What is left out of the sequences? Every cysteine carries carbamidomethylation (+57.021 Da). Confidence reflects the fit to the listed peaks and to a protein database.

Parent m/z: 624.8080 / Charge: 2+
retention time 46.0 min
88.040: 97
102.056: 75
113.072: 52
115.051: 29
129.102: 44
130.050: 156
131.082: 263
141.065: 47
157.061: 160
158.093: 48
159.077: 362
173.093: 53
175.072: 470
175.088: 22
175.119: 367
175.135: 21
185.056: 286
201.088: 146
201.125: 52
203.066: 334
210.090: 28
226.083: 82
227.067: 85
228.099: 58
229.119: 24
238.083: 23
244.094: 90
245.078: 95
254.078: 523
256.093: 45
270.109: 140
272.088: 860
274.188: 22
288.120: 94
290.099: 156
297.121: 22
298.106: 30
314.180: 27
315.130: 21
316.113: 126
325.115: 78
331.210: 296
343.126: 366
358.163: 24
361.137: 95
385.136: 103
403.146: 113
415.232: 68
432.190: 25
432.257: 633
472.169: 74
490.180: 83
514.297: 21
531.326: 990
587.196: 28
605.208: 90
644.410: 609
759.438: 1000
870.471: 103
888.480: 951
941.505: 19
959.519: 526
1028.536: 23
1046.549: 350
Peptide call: DSSAEDIVTGVR (prob. 99%)
Modifications: none; Formula: C50H85N15O22; Mass error: +1.7 ppm; Bonds covered: 10 of 11; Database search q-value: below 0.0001; Precursor neutral mass: 1247.601 Da; Residues the ladder does not order: D1-S2
Peaks accounted for:
88.040: 97 = a1
102.056: 75 = E immonium
113.072: 52 = ?
115.051: 29 = ?
129.102: 44 = ?
130.050: 156 = ?
131.082: 263 = SA-CO internal
141.065: 47 = SA-H2O internal
157.061: 160 = ?
158.093: 48 = y1-NH3
159.077: 362 = SA internal
173.093: 53 = AE-CO internal
175.072: 470 = a2
175.088: 22 = ?
175.119: 367 = y1
175.135: 21 = ?
185.056: 286 = b2-H2O
201.088: 146 = AE internal
201.125: 52 = VT internal
203.066: 334 = b2
210.090: 28 = ?
226.083: 82 = ?
227.067: 85 = ED-H2O internal
228.099: 58 = ?
229.119: 24 = DI internal
238.083: 23 = ?
244.094: 90 = ?
245.078: 95 = ED internal
254.078: 523 = ?
256.093: 45 = ?
270.109: 140 = SAE-H2O internal
272.088: 860 = b3-H2O
274.188: 22 = y2
288.120: 94 = SAE internal
290.099: 156 = b3
297.121: 22 = ?
298.106: 30 = AED-H2O internal
314.180: 27 = y3-NH3
315.130: 21 = ?
316.113: 126 = AED internal
325.115: 78 = ?
331.210: 296 = y3
343.126: 366 = b4-H2O
358.163: 24 = EDI internal
361.137: 95 = b4
385.136: 103 = ?
403.146: 113 = SAED internal
415.232: 68 = y4-NH3
432.190: 25 = ?
432.257: 633 = y4
472.169: 74 = b5-H2O
490.180: 83 = b5
514.297: 21 = y5-NH3
531.326: 990 = y5
587.196: 28 = b6-H2O
605.208: 90 = b6
644.410: 609 = y6
759.438: 1000 = y7
870.471: 103 = y8-H2O
888.480: 951 = y8
941.505: 19 = y9-H2O
959.519: 526 = y9
1028.536: 23 = y10-H2O
1046.549: 350 = y10

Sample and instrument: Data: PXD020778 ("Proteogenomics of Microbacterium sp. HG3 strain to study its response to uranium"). The sample was prepared from Microbacterium sp. Experimental condition: strain: HG3. Proteolytic enzyme: trypsin. The instrument was Q Exactive HF.